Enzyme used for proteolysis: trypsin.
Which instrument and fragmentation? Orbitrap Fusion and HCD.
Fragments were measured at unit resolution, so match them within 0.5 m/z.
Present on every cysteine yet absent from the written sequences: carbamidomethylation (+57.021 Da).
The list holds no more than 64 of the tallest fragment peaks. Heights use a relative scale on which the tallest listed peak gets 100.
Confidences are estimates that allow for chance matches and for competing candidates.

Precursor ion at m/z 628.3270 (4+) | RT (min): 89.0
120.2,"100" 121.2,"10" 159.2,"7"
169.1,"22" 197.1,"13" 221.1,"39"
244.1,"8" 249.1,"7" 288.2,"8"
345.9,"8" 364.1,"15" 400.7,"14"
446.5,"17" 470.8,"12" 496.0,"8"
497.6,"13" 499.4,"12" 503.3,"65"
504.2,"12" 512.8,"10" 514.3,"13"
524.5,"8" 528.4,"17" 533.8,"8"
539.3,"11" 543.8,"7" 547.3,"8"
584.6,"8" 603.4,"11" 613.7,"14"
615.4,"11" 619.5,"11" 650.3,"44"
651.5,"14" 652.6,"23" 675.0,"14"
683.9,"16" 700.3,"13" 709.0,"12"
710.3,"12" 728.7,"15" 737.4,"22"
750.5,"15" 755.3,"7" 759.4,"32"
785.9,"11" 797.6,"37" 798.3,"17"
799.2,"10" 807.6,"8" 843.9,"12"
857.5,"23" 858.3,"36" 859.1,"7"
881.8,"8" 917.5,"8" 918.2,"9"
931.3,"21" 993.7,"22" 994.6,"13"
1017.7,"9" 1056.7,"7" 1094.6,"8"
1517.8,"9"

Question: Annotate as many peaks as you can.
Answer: 120.2 imm F | 221.1 a2 | 249.1 b2 | 288.2 y2 | 364.1 b3 | 446.5 y4 | 497.6 y9++ | 503.3 y5 | 504.2 y5 M+1 | 539.3 b14+++ | 650.3 y6 | 651.5 y6 M+1 | 652.6 b11++ | 709.0 b12++ | 750.5 b13-H2O++ | 759.4 b13++ | 797.6 y7 | 843.9 y15++ | 857.5 b15++ | 917.5 y16++ | 931.3 b16++ | 993.7 y9 | 994.6 y9 M+1 | 1017.7 y18++ | 1094.6 y10 | 1517.8 b13

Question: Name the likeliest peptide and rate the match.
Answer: {"TFDLEAFREGHLTPVFFGSALR": "99%"}

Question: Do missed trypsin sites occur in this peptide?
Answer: 1: after R8.

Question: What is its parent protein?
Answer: Peptide chain release factor 3 (prfC, A0A1S1P0P6), residues 245 to 266.

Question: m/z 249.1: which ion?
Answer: At m/z 249.1: b2, corresponding to the first 2 residues (TF), charge 1+.

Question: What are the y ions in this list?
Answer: y2, y4, y5, y6, y7, y9, y10, y15, y16 and y18.